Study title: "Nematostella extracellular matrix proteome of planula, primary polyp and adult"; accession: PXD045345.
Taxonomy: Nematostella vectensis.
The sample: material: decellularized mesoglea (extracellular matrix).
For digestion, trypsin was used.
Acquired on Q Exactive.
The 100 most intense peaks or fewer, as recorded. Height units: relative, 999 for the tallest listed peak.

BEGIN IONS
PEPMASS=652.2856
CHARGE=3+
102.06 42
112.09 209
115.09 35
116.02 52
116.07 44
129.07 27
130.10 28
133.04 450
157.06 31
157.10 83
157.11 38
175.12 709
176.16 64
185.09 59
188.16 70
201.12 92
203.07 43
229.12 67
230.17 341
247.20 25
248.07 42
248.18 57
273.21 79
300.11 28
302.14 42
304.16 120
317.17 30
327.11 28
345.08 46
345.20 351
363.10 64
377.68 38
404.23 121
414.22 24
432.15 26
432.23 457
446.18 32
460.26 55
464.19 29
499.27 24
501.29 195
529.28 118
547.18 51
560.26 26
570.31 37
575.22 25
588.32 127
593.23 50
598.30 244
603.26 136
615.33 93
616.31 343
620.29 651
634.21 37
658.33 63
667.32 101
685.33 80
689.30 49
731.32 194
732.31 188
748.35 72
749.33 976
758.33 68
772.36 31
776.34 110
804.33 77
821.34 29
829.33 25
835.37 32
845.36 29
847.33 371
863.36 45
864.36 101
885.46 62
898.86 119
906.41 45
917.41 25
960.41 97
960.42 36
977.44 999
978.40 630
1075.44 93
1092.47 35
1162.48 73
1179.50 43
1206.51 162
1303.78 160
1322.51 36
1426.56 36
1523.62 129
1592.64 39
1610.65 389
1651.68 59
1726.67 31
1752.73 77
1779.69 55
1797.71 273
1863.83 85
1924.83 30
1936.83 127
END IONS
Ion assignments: 175.12 = y1 +R | 304.16 = y2 +E | 460.26 = y3 +R | 620.29 = y4 +C(cam) | 749.33 = y5 +E | 864.36 = y6 +D | 977.44 = y7 +I | 1092.47 = y8 +D | 1179.50 = y9 +S | 1426.56 = y11 +SC(cam) | 1523.62 = y12 +P | 1610.65 = y13 +S | 345.20 = b1 +(tmt)-D | 432.23 = b2 +S | 529.28 = b3 +P | 616.31 = b4 +S | 776.34 = b5 +C(cam) | 978.40 = b7 +SD | 1206.51 = b9 +ID | 1651.68 = b12 +EC(cam)R | 157.11 = y1-18 | 603.26 = y4-17 | 302.14 = y4-17^2 | 731.32 = y5-18 | 732.31 = y5-17 | 847.33 = y6-17 | 960.42 = y7-17 | 1075.44 = y8-17 | 1162.48 = y9-17 | 1322.51 = y10-17 | 1592.64 = y13-18 | 414.22 = b2-18 | 598.30 = b4-18 | 758.33 = b5-18 | 845.36 = b6-18 | 404.23 = a2 | 501.29 = a3 | 588.32 = a4 | 748.35 = a5 | 157.10 = internal SP-28 | 185.09 = internal SP | 201.12 = internal DI-28 | 203.07 = internal SD | 229.12 = internal DI | 248.07 = internal SC(cam) | 345.08 = internal C(cam)SD-18 | 363.10 = internal C(cam)SD | 432.15 = internal SPSC(cam) | 446.18 = internal EC(cam)R | 547.18 = internal PSC(cam)SD | 575.22 = internal EC(cam)RE | 102.06 = E immonium | 112.09 = R-17 immonium | 133.04 = C(cam) immonium | 230.17 = tag ion
Likeliest peptide: (tmt)-DSPSC(cam)SDIDEC(cam)RER 0.99
Modifications: a TMT 6/10/11-plex tag on the N-terminus, carbamidomethylation on C5 and carbamidomethylation on C11 | Elemental formula: C72[13C]4H124N23[15N]O32S2 | Calculated mass: 1953.8359 Da | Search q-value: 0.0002 | Precursor neutral mass: 1953.835 Da | Stretches of unproven order: none